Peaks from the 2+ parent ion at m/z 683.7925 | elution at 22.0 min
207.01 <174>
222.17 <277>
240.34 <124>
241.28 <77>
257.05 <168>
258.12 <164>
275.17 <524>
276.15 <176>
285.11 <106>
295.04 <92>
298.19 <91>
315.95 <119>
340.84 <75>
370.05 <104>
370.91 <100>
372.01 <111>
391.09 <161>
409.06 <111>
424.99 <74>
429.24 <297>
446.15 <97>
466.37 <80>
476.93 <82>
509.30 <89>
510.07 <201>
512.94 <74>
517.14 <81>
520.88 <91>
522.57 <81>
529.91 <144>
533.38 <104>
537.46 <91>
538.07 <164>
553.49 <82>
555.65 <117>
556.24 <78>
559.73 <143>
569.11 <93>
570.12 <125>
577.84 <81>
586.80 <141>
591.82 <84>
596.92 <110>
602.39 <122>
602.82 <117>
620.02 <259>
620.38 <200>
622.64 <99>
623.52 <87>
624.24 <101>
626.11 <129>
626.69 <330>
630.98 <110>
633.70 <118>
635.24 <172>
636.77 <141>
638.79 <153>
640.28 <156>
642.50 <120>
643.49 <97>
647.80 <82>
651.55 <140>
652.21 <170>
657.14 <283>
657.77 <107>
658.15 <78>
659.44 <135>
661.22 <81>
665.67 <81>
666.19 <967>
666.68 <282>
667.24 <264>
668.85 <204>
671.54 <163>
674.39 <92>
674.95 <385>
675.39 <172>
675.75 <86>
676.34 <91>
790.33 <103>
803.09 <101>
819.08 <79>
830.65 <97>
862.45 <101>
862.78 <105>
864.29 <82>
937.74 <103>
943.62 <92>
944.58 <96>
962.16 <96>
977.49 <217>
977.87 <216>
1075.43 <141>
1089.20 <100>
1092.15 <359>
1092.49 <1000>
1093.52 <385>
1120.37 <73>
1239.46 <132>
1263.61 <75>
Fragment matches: 275.17: y2+ | 298.19: b3-H2O+ | 626.69: y10++ | 674.95: parent-H2O++ | 790.33: y6+ | 862.45: b7+ | 977.49: b8+ | 1075.43: b9-NH3+ | 1092.49: b9+ | 1093.52: b9+ isotope
Sequence: DAENFREDDQK (0.99)
Modified residues: none
Molecular formula: C55H83N17O24
Precursor mass error: -6.8 ppm
Explained intensity: 21%
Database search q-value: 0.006
Organism: Prymnesium parvum
Observed mass: 1365.570 Da

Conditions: Organism: Prymnesium parvum. Proteins were subjected to digestion with trypsin. The fragmentation method was CID, and the measurements were made on Orbitrap Fusion. MS2 resolution: low (0.5 m/z tolerance).